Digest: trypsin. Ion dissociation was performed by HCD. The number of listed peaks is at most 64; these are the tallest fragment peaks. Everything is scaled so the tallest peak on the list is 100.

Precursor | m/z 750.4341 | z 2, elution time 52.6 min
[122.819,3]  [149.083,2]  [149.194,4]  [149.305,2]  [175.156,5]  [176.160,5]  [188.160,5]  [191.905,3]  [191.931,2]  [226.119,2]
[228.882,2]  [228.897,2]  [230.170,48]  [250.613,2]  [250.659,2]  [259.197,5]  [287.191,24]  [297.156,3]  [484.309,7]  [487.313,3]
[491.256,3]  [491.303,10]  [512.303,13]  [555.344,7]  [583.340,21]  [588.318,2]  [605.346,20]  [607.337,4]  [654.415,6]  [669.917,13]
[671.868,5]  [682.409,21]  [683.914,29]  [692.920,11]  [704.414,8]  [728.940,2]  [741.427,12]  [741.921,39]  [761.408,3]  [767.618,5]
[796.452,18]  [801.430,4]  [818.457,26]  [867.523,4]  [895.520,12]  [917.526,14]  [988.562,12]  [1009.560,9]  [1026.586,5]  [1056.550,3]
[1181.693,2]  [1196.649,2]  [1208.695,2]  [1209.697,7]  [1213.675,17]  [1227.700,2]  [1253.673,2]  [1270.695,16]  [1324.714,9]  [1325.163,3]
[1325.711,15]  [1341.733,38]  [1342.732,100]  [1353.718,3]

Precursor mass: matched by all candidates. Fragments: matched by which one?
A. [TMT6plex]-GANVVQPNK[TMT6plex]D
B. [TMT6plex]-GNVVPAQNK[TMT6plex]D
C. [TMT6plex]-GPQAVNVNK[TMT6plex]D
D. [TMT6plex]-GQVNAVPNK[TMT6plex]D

[TMT6plex]-GPQAVNVNK[TMT6plex]D, labeled C.

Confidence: 99%
Ions assigned:
* 230.170 = whole tag
* 741.921 = precursor-NH3(2+)
* 683.914 = b9(2+)
* 818.457 = y5
* 287.191 = b1
* 583.340 = b4
* 682.409 = b5
* 605.346 = y3
* 796.452 = b6
* 1213.675 = y9
* 917.526 = y6
* 512.303 = b3
* 741.427 = precursor-H2O(2+)
* 895.520 = b7
* 988.562 = y7
* 491.303 = y2
* 1009.560 = b8
* 704.414 = y4
* 555.344 = a4
* 484.309 = a3
* 654.415 = a5
* 259.197 = a1
* 607.337 = y9(2+)
* 801.430 = y5-NH3
* 867.523 = a7
* 297.156 = int(PQA)
* 226.119 = int(PQ)
* 588.318 = y3-NH3
* 1196.649 = y9-NH3